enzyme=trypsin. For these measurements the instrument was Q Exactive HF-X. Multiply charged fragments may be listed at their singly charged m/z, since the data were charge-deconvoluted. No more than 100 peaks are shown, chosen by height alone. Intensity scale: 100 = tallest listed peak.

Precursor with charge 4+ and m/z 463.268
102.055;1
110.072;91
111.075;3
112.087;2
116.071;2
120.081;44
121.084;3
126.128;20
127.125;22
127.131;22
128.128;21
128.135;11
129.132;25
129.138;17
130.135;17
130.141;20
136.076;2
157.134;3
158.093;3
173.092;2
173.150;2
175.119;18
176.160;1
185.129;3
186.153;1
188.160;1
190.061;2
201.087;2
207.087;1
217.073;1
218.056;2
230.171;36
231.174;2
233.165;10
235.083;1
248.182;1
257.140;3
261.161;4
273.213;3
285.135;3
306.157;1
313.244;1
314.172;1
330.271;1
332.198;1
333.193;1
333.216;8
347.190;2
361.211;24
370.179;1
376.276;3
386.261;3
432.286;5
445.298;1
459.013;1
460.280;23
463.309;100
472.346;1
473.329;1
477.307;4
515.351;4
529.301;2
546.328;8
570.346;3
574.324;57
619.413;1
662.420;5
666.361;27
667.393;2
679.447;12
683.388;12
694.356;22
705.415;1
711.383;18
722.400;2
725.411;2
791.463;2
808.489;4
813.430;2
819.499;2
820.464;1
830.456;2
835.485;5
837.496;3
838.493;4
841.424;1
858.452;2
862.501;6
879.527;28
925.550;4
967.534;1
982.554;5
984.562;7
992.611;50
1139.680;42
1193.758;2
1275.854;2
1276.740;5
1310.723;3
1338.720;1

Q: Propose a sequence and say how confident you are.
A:
1. [+229.1629]-MVNHFIAEFK[+229.1629]R [0.99]

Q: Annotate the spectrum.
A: 175.119 is y1 +R, 679.447 is y3 +FK[+229.1629], 808.489 is y4 +E, 879.527 is y5 +A, 992.611 is y6 +I, 1139.680 is y7 +F, 570.346 is y7(2+), 1276.740 is y8 +H, 361.211 is b1 +[+229.1629]-M, 460.280 is b2 +V, 574.324 is b3 +N, 711.383 is b4 +H, 858.452 is b5 +F, 158.093 is y1-17, 515.351 is y2-17, 662.420 is y3-17, 791.463 is y4-17, 862.501 is y5-17, 694.356 is b4-17, 347.190 is b4-18(2+), 841.424 is b5-17, 333.216 is a1, 432.286 is a2, 546.328 is a3, 683.388 is a4, 830.456 is a5, 459.013 is precursor-17(4+), 157.134 is int(IA-28), 173.092 is int(AE-28), 185.129 is int(IA), 201.087 is int(AE), 233.165 is int(FI-28), 257.140 is int(HF-28), 261.161 is int(FI), 285.135 is int(HF), 314.172 is int(IAE), 332.198 is int(FIA), 705.415 is int(AEFK[+229.1629]), 102.055 is immonium E, 110.072 is immonium H, 112.087 is immonium R-17, 120.081 is immonium F, 230.171 is whole tag, 126.128 is reporter ion, 127.125 is reporter ion, 127.131 is reporter ion, 128.128 is reporter ion, 128.135 is reporter ion, 129.132 is reporter ion, 129.138 is reporter ion, 130.135 is reporter ion, 130.141 is reporter ion, 111.075 is immonium H+i, 121.084 is immonium F+i, 231.174 is whole tag+i

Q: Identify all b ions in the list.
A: b1, b2, b3, b4 and b5.

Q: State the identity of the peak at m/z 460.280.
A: The peak at m/z 460.280 is b2: the first 2 residues (MV), charge 1+.

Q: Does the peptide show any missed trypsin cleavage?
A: The chain stayed uncut after K10, which makes 1.